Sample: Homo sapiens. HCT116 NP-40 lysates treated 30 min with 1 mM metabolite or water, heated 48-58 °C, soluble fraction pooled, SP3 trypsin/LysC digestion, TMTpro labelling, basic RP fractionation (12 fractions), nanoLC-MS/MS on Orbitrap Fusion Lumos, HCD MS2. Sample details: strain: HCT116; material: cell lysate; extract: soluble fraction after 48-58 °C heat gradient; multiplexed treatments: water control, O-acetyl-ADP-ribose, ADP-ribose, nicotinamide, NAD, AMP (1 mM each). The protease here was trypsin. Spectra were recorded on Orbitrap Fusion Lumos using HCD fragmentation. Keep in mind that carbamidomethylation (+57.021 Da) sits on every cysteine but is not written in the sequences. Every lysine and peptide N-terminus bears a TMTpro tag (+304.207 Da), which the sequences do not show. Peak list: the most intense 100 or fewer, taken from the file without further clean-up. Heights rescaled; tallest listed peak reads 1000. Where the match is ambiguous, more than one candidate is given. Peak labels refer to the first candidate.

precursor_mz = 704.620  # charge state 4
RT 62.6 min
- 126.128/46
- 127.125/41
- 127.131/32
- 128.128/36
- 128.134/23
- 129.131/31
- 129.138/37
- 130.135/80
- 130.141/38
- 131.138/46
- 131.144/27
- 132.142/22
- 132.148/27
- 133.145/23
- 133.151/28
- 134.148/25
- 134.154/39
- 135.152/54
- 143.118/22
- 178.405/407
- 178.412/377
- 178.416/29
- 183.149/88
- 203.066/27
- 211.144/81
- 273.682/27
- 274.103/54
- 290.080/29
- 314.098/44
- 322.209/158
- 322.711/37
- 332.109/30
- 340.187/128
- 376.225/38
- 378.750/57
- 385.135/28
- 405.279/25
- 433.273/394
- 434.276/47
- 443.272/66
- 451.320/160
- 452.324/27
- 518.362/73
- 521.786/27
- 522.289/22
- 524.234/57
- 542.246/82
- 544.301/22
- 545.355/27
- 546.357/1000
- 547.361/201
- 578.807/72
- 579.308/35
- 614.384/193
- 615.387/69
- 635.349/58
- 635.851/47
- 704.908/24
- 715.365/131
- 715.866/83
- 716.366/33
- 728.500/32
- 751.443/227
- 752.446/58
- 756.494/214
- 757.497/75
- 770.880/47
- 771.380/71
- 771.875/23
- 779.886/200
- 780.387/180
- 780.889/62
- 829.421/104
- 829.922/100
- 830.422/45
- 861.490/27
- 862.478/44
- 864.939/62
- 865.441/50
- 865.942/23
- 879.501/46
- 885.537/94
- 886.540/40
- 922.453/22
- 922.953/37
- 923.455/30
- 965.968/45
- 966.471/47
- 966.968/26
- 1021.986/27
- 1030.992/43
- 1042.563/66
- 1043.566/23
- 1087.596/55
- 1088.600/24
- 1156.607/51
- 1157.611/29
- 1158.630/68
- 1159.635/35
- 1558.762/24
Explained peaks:
451.320	y1
614.384	y2
751.443	y3
376.225	y3(2+)
879.501	y4
1042.563	y5
521.786	y5(2+)
1156.607	y6
578.807	y6(2+)
635.349	y7(2+)
715.365	y8(2+)
1558.762	y9
779.886	y9(2+)
829.421	y10(2+)
864.939	y11(2+)
922.453	y12(2+)
965.968	y13(2+)
433.273	b1
546.357	b2
756.494	b4
885.537	b5
1087.596	b7
1158.630	b8
861.490	y4-H2O
862.478	y4-NH3
770.880	y9-H2O(2+)
771.380	y9-NH3(2+)
1021.986	y14-NH3(2+)
405.279	a1
518.362	a2
728.500	a4
183.149	internal LP-CO
203.066	internal SD
211.144	internal LP
274.103	internal SDA
290.080	internal EC
314.098	internal ESD-H2O
332.109	internal ESD
340.187	internal PLE
542.246	internal PLESD
126.128	tag reporter
127.125	tag reporter
127.131	tag reporter
128.128	tag reporter
128.134	tag reporter
129.131	tag reporter
129.138	tag reporter
130.135	tag reporter
130.141	tag reporter
131.138	tag reporter
131.144	tag reporter
132.142	tag reporter
132.148	tag reporter
133.145	tag reporter
133.151	tag reporter
134.148	tag reporter
134.154	tag reporter
135.152	tag reporter
434.276	b1 13C
452.324	y1 13C
522.289	y5(2+) 13C
547.361	b2 13C
579.308	y6(2+) 13C
615.387	y2 13C
635.851	y7(2+) 13C
715.866	y8(2+) 13C
716.366	y8(2+) 13C2
752.446	y3 13C
757.497	b4 13C
771.875	y9-NH3(2+) 13C
780.387	y9(2+) 13C
780.889	y9(2+) 13C2
829.922	y10(2+) 13C
830.422	y10(2+) 13C2
865.441	y11(2+) 13C
865.942	y11(2+) 13C2
886.540	b5 13C
922.953	y12(2+) 13C
923.455	y12(2+) 13C2
966.471	y13(2+) 13C
966.968	y13(2+) 13C2
1043.566	y5 13C
1088.600	b7 13C
1157.611	y6 13C
1159.635	b8 13C
What it could be:
- QLPLESDAVECLNYQHYK	99%
Molecular formula: C113[13C]14H197N27[15N]4O38S | Monoisotopic mass: 2814.4508 Da | Matched intensity: 82% | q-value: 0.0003 | Species: Homo sapiens | Observed mass: 2814.451 Da | Peptide ends: one end was not made by the enzyme | Order not shown by the fragments: P3-L4